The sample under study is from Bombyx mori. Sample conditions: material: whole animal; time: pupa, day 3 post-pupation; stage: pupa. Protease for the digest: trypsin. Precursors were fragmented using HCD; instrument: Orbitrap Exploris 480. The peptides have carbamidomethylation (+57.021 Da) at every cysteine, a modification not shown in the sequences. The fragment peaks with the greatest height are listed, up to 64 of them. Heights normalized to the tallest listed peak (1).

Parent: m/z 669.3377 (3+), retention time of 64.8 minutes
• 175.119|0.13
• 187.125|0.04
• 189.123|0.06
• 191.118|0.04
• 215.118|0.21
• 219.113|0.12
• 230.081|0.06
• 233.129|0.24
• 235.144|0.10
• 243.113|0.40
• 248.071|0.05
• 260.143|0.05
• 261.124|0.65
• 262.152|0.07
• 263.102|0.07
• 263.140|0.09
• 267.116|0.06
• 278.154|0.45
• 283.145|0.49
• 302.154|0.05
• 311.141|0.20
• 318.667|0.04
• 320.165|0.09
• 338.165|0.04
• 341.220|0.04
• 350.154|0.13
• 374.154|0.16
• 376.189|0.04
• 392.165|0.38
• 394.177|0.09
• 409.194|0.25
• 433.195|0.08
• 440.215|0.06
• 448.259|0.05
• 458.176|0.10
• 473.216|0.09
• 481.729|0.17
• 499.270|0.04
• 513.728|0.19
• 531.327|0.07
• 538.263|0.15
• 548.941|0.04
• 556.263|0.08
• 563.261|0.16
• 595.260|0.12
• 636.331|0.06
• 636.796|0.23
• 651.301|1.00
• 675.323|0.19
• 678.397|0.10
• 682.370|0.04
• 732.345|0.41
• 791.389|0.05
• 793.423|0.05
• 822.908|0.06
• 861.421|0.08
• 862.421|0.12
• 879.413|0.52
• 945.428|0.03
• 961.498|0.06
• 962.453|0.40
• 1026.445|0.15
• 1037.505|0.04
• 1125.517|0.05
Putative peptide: VYVHDGGKLDEN(+0.98)FAVVSR (highly likely)
Mods: deamidation on N12
Molecular formula: C89H136N24O29
Calculated monoisotopic mass: 2004.9905 Da
Precursor mass error: +0.4 ppm
Matched intensity: 8%
Assignments:
175.119: y1
678.397: y6
235.144: a2
263.140: b2
262.152: y2
531.327: y5
822.908: y15^2
793.423: y7
499.270: b4
548.941: y15^3
1037.505: y9